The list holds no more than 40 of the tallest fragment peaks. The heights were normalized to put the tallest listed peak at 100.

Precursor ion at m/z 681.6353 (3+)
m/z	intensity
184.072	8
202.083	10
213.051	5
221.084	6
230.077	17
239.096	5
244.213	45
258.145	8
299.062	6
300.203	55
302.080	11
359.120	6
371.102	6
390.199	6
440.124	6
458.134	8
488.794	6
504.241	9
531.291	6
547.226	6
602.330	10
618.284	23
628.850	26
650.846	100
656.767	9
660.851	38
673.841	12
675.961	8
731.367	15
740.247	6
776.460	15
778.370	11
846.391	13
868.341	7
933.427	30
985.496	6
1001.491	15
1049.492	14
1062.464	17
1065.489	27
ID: NDEEHDKLESDINNNEK (0.99)
PTMs: none
Elemental formula: C81H127N25O37
Theoretical neutral mass: 2041.8825 Da
Share of listed intensity explained: 32%
Bond coverage: 12 of 16
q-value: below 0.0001
Species: Entamoeba histolytica
Annotation: {"202.083": "a2", "213.051": "b2-NH3", "230.077": "b2", "258.145": "y2-H2O", "359.120": "b3", "390.199": "y3", "504.241": "y4", "547.226": "b9-NH3 2+", "618.284": "y5", "656.767": "b11 2+", "675.961": "p-NH3 3+", "731.367": "y6", "740.247": "b6", "778.370": "y13 2+", "846.391": "y7", "868.341": "b7", "933.427": "y8", "1062.464": "y9"}

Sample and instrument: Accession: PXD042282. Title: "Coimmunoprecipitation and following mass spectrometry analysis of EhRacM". Species: Entamoeba histolytica HM-1:IMSS. Sample details: strain: HM-1:IMSS; material: trophozoites; genotype: HA-EhRacM overexpression; treatment: DSP crosslinking; medium: BIS medium; extract: anti-HA co-immunoprecipitation eluate. The peptides result from digestion with trypsin. The instrument was Orbitrap Fusion Lumos.